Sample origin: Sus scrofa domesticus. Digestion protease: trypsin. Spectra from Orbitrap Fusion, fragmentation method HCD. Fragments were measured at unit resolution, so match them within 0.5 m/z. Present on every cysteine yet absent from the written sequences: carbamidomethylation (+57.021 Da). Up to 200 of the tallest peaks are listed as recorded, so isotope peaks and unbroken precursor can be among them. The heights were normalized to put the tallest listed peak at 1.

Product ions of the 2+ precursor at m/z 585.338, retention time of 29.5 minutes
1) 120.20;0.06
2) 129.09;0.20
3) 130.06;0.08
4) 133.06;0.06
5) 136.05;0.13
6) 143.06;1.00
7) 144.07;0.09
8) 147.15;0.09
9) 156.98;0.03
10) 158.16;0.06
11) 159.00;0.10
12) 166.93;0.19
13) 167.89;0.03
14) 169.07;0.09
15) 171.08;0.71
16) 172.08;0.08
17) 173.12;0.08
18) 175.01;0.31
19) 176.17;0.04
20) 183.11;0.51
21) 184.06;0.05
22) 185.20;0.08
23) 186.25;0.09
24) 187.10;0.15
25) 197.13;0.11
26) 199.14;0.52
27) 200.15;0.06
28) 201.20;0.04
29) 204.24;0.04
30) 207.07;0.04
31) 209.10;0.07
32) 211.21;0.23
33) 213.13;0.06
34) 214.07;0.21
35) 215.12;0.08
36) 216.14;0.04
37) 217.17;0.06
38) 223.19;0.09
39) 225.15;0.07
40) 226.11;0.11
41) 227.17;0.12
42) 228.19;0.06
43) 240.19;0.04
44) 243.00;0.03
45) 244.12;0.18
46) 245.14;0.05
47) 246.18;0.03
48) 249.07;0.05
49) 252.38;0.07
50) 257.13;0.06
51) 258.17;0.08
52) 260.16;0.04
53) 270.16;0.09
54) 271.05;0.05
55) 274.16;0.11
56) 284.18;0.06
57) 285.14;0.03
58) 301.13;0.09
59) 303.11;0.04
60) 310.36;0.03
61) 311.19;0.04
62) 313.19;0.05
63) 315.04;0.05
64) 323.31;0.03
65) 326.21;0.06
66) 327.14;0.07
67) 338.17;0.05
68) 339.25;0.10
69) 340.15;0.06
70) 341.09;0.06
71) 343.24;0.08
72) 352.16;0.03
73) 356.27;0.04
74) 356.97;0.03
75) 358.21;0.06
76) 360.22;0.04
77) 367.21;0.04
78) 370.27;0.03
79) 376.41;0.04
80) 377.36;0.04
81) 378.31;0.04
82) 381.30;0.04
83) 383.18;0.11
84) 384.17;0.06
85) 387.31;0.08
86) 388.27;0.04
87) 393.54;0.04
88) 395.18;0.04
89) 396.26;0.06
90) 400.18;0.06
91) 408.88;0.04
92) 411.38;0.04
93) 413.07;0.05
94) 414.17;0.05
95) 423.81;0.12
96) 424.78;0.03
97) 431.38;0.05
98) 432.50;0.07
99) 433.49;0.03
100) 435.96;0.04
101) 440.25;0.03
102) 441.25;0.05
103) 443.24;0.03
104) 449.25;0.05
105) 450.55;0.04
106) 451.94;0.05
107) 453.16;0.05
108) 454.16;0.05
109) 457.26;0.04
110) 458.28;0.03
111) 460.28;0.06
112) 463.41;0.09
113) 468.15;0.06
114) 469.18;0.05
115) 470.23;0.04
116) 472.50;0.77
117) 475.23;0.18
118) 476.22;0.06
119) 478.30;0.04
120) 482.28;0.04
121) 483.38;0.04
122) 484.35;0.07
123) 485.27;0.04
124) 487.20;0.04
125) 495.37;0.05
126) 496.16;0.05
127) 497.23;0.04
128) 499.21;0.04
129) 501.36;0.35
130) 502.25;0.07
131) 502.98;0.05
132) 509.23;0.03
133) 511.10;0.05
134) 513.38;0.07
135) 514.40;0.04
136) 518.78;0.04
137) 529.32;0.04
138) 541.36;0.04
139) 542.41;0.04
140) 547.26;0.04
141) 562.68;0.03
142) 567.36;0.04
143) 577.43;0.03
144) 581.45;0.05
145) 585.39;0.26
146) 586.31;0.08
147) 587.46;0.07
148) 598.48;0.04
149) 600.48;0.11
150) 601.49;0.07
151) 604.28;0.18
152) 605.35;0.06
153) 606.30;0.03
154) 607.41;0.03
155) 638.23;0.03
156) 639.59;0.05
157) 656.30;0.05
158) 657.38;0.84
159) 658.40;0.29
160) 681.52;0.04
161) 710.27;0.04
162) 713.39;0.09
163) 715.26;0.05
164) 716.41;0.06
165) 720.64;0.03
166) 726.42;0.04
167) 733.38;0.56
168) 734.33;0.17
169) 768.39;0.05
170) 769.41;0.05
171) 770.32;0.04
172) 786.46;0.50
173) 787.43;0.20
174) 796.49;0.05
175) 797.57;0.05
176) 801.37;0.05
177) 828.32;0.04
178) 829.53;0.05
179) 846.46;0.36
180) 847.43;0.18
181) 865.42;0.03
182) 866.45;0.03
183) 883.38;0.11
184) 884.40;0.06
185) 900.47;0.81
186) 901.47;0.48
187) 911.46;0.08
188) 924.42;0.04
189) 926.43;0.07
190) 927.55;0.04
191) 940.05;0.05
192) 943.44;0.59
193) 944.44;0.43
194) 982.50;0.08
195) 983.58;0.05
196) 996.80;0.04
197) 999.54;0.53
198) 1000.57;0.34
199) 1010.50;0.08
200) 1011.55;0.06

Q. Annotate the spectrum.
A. a2 at 143.06 | y6 at 657.38 | y8 at 900.47 | b2 at 171.08 | y9 at 999.54 | y7 at 786.46 | y8 M+1 at 901.47 | y4 at 501.36 | y9 M+1 at 1000.57 | y1 at 175.01 | y6 M+1 at 658.40 | y7 M+1 at 787.43 | y5 at 600.48 | y2 at 274.16 | b3 at 270.16 | y3 at 387.31 | y4 M+1 at 502.25 | y7-H2O at 768.39 | b4-NH3 at 367.21

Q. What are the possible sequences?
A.
- AVVNEGVNIVR, secure, 99%

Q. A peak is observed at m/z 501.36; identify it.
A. The peak at m/z 501.36 is the ion y4, which here means the last 4 residues (NIVR), charge 1+.

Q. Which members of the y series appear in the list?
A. y1, y2, y3, y4, y5, y6, y7, y8 and y9.

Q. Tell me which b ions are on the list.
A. b2 and b3.